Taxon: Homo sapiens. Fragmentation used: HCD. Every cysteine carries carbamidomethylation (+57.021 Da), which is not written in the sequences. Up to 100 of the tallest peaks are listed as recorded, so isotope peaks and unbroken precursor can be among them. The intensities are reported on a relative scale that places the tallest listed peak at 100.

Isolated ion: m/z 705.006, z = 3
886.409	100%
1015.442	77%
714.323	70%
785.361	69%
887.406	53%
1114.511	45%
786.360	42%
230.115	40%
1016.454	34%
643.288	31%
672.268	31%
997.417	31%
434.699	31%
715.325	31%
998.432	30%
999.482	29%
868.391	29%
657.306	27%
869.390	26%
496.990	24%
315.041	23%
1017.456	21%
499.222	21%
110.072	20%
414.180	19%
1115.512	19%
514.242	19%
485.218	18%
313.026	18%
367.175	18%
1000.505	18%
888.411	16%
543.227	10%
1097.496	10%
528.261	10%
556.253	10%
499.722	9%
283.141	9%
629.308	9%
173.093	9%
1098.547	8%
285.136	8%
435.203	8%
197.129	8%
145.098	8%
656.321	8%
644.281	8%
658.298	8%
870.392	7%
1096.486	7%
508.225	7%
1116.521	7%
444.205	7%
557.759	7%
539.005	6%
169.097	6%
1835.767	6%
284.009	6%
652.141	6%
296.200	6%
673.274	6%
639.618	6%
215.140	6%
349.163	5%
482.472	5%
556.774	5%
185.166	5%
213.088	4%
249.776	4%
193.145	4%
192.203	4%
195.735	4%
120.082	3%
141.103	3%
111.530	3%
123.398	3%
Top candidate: PANMEELTEVITAAEFHPN
How sure: 99%
Next best: none in contention
Chemical formula: C92H141N23O32S
Calculated monoisotopic mass: 2111.9834 Da
Cleavages seen: 14 of 18
Protein match: Serine/threonine-protein phosphatase 2A 55 kDa regulatory subunit B alpha isoform (PPP2R2A, P63151)
Residues whose order the peaks leave open: P1-A2, I11-A13, P18-N19
Labelled peaks: 110.07 H immonium | 120.08 F immonium | 141.10 a2 | 145.10 int TA-CO | 169.10 b2 | 173.09 int TA | 197.13 int LT-H2O | 213.09 y2-NH3 | 215.14 int LT | 230.12 y2 | 283.14 b3 | 285.14 int FH | 349.16 y3-H2O | 367.18 y3 | 414.18 b4 | 434.70 y8-H2O++ | 435.20 y8-H2O++ isotope | 485.22 int AEFH | 514.24 y4 | 543.23 b5 | 643.29 y5 | 656.32 y12-NH3++ | 672.27 b6 | 673.27 b6 isotope | 714.32 y6 | 715.33 y6 isotope | 785.36 b7 | 786.36 b7 isotope | 868.39 b8-H2O | 869.39 b8-H2O isotope | 870.39 b8-H2O 2nd isotope | 886.41 b8 | 887.41 b8 isotope | 888.41 b8 2nd isotope | 997.42 b9-H2O | 999.48 y9 | 1015.44 b9 | 1016.45 b9 isotope | 1017.46 b9 2nd isotope | 1096.49 b10-H2O | 1097.50 b10-NH3 | 1098.55 y10 | 1114.51 b10 | 1115.51 b10 isotope | 1116.52 b10 2nd isotope